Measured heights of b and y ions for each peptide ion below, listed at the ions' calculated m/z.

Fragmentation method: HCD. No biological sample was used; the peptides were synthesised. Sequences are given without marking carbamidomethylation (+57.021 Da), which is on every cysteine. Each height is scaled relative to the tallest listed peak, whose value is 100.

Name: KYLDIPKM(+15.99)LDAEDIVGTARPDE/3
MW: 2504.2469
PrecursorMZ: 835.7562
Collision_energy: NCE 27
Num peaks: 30
148.060 10 y(1)
292.166 6 b(2)
360.140 8 y(3)
405.250 7 b(3)
503.276 2 b(8)++
516.241 5 y(4)
520.277 14 b(4)
559.818 3 b(9)++
587.278 8 y(5)
617.331 14 b(10)++
633.361 39 b(5)
652.850 5 b(11)++
688.326 15 y(6)
717.371 10 b(12)++
745.348 100 y(7)
774.884 55 b(13)++
831.426 25 b(14)++
844.416 76 y(8)
880.961 14 b(15)++
888.428 3 y(16)++
909.471 3 b(16)++
936.954 19 y(17)++
957.500 15 y(9)
993.496 7 y(18)++
1051.010 3 y(19)++
1072.527 16 y(10)
1107.552 7 y(20)++
1189.083 6 y(21)++
1201.570 6 y(11)
1272.607 7 y(12)

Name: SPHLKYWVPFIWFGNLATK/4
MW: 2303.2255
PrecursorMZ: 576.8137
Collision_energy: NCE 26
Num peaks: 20
185.092 1 b(2)
248.160 7 y(2)
319.198 8 y(3)
375.711 24 y(7)++
432.282 3 y(4)
435.235 4 b(4)
468.751 15 y(8)++
506.274 4 b(8)++
518.947 8 b(12)+++
546.325 9 y(5)
554.801 11 b(9)++
603.346 100 y(6)
628.335 57 b(10)++
684.877 96 b(11)++
750.414 93 y(7)
777.916 38 b(12)++
936.494 28 y(8)
1011.541 14 b(8)
1255.662 4 b(10)
1368.746 3 b(11)

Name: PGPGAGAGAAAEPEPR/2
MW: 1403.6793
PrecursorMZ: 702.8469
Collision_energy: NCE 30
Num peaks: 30
155.081 13 b(2)
175.119 3 y(1)
252.134 2 b(3)
272.172 54 y(2)
309.156 11 b(4)
380.193 30 b(5)
401.214 1 y(3)
437.214 6 b(6)
498.267 42 y(4)
508.251 14 b(7)
548.773 1 y(12)++
565.273 3 b(8)
625.810 100 y(14)++
627.310 9 y(5)
636.310 7 b(9)
654.321 33 y(15)++
698.347 14 y(6)
707.347 6 b(10)
769.384 21 y(7)
778.384 4 b(11)
840.421 11 y(8)
897.442 44 y(9)
907.427 18 b(12)
968.480 15 y(10)
1025.501 52 y(11)
1096.538 11 y(12)
1133.522 14 b(14)
1153.560 13 y(13)
1250.612 5 y(14)
1307.634 5 y(15)

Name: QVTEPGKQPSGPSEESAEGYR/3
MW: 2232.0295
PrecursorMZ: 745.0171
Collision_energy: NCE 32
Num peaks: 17
175.119 33 y(1)
228.134 36 b(2)
395.204 28 y(3)
524.246 10 y(4)
562.746 20 y(10)++
595.283 11 y(5)
682.315 39 y(6)
683.299 33 y(13)++
811.358 40 y(7)
888.413 99 y(17)++
940.401 24 y(8)
1027.433 23 y(9)
1124.485 26 y(10)
1181.507 30 y(11)
1268.539 12 y(12)
1365.592 100 y(13)
1493.650 10 y(14)

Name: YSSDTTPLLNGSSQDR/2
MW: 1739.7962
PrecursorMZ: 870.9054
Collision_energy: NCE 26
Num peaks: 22
175.119 3 y(1)
251.103 4 b(2)
290.146 1 y(2)
453.162 6 b(4)
505.237 4 y(4)
543.781 12 y(10)++
554.209 4 b(5)
592.269 3 y(5)
594.304 4 y(11)++
649.290 14 y(6)
655.257 10 b(6)
763.333 22 y(7)
789.374 1 y(15)++
865.394 3 b(8)
876.417 15 y(8)
978.478 3 b(9)
989.501 4 y(9)
1086.554 100 y(10)
1187.601 13 y(11)
1288.649 5 y(12)
1403.676 2 y(13)
1490.708 1 y(14)

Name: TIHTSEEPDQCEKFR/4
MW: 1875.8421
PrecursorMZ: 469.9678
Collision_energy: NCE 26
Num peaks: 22
175.119 3 y(1)
215.139 1 b(2)
322.187 2 y(2)
335.164 5 b(6)++
352.198 4 b(3)
360.503 40 y(8)+++
370.181 1 y(5)++
399.685 6 b(7)++
434.211 8 y(6)++
448.211 2 b(8)++
450.282 2 y(3)
453.246 3 b(4)
491.724 13 y(7)++
540.251 100 y(8)++
554.911 3 y(13)+++
592.605 1 y(14)+++
604.772 3 y(9)++
669.320 14 b(6)
739.356 2 y(5)
798.363 5 b(7)
867.414 2 y(6)
982.441 1 y(7)